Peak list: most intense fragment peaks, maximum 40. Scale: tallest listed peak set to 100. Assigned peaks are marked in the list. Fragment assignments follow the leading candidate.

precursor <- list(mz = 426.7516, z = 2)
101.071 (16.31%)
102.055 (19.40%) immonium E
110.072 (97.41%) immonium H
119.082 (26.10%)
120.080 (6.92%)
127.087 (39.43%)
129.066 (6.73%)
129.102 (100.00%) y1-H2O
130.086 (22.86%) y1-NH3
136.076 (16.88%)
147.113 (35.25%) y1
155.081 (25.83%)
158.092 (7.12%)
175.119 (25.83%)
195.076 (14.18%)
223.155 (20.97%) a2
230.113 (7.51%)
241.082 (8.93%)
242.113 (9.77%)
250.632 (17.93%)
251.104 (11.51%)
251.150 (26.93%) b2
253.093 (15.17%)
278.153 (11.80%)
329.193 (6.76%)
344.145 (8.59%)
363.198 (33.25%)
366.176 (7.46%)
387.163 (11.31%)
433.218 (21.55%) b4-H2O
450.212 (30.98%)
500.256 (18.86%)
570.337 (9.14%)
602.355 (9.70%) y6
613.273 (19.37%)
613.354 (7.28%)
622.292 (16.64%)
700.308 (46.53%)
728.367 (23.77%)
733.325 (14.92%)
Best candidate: HLAELAAK (90%)
Mods: none
Elemental formula: C38H65N11O11
Error: +2.5 ppm
Share of listed intensity explained: 40%
Bonds covered: 2 of 7
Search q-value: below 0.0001
Protein match: Protein shisa-9 (SHISA9, B4DS77)
Location: 312-319
Precursor neutral mass: 851.489 Da
Stretches of unproven order: H1-L2, A3-A7

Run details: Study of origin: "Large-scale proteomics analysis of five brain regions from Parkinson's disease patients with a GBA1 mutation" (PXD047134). The sample was taken from Homo sapiens. Conditions of this sample: material: brain tissue; clinical group: idiopathic Parkinson's disease. The protein sample was treated with trypsin for digestion. Instrument: Q Exactive HF, HCD.